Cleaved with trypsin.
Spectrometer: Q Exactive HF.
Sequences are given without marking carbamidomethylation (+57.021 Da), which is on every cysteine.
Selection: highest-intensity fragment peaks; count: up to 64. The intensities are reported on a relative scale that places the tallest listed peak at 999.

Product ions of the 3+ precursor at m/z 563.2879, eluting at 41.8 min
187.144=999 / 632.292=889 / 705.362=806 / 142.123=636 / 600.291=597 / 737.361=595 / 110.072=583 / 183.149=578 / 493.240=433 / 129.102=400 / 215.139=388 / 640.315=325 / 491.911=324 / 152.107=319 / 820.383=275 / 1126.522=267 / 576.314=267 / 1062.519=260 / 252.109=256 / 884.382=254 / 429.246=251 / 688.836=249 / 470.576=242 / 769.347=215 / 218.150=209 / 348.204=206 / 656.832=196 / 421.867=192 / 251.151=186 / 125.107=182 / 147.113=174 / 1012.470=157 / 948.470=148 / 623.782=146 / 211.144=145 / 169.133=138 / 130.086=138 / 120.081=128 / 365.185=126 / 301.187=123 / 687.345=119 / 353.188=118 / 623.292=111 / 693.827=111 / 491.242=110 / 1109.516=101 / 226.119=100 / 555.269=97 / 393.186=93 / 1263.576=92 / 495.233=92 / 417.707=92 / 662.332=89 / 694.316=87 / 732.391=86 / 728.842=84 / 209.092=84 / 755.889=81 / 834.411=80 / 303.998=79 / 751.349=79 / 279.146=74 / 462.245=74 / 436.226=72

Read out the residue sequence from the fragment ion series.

With m/z 563.2879 and charge 3+, the precursor has a neutral mass of 1686.842 Da.

The y series goes from the C-terminus, and its starting value is water plus a proton (19.018):
y1 147.113: +128.095 = K
y2 218.150: +71.037 = A
y3 365.185: +147.035 = M(+15.99)
y4 436.226: +71.041 = A
y5 493.240: +57.014 = G
y6 640.315: +147.075 = F
y7 769.347: +129.032 = E
y8 884.382: +115.035 = D
y9 1012.470: +128.088 = K
y10 1126.522: +114.052 = N
y11 1263.576: +137.054 = H
Step from the last y ion to MH+: 424.27 = a stretch of undetermined residues

The steps fix [424.27 Da]HNKDEFGAM[+15.9949]AK, where a mass stands for residues that they leave open.

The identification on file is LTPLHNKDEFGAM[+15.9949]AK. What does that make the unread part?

LTPL accounts for the 424.27 gap (calc. 424.269).
The whole peptide comes to 1686.840 Da, against 1686.842 measured.

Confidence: 99%
Annotation:
m/z 147.113: y1
m/z 218.150: y2
m/z 365.185: y3
m/z 436.226: y4
m/z 493.240: y5
m/z 640.315: y6
m/z 769.347: y7
m/z 884.382: y8
m/z 1012.470: y9
m/z 1126.522: y10
m/z 1263.576: y11
m/z 632.292: y11^2+
m/z 688.836: y12^2+
m/z 737.361: y13^2+
m/z 491.911: y13^3+
m/z 215.139: b2
m/z 662.332: b12^2+
m/z 129.102: y1-H2O
m/z 130.086: y1-NH3
m/z 301.187: y3-CH4SO
m/z 429.246: y5-CH4SO
m/z 576.314: y6-CH4SO
m/z 623.292: y6-NH3
m/z 751.349: y7-H2O
m/z 820.383: y8-CH4SO
m/z 1062.519: y10-CH4SO
m/z 600.291: y11-CH4SO^2+
m/z 623.782: y11-NH3^2+
m/z 656.832: y12-CH4SO^2+
m/z 705.362: y13-CH4SO^2+
m/z 728.842: y13-NH3^2+
m/z 187.144: a2
m/z 183.149: internal PL-CO
m/z 211.144: internal PL
m/z 251.151: internal LH
m/z 252.109: internal HN
m/z 348.204: internal PLH
m/z 462.245: internal PLHN
m/z 495.233: internal HNKD
m/z 110.072: immonium H
m/z 120.081: immonium F